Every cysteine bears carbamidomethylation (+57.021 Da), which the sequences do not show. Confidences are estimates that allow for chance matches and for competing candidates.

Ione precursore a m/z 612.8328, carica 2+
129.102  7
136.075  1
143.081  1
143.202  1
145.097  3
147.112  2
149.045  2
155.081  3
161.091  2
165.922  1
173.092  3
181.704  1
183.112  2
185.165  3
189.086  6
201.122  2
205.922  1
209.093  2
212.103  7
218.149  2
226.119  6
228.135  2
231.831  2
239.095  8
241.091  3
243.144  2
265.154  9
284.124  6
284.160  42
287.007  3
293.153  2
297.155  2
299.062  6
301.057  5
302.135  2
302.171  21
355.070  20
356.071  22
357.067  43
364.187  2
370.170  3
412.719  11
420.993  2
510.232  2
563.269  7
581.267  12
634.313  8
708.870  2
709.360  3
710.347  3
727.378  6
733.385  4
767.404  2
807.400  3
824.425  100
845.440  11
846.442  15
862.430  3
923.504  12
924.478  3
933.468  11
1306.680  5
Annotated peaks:
ion	m/z
y1-H2O	129.102
y1	147.112
a2	161.091
b2	189.086
internal PN	212.103
b3-H2O	284.160
b3	302.171
y7++	364.187
internal PNSA	370.170
y8++	412.719
internal PNPNS	510.232
internal PNPNSA	581.267
y7-H2O	709.360
y7-NH3	710.347
y7	727.378
y8-NH3	807.400
y8	824.425
y9	923.504
Proposed peptides:
  STIVPNPNSAPK (0.90)
Modified residues: none
Intensity explained: 50%
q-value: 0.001
Measured neutral mass: 1223.651 Da
Residues the ladder does not order: S1-T2, N6-P11

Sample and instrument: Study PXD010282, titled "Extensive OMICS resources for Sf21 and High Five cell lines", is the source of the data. The study covers Spodoptera frugiperda and Trichoplusia ni. Sample details: strain: High Five; material: cells; extract: tryptic peptides, high pH reversed-phase prefractionated; method: MaxQuant Andromeda peak list, HCD FTMS. The sample was digested using trypsin. Where isotope peaks gave a fragment's charge, it was converted to its singly charged m/z.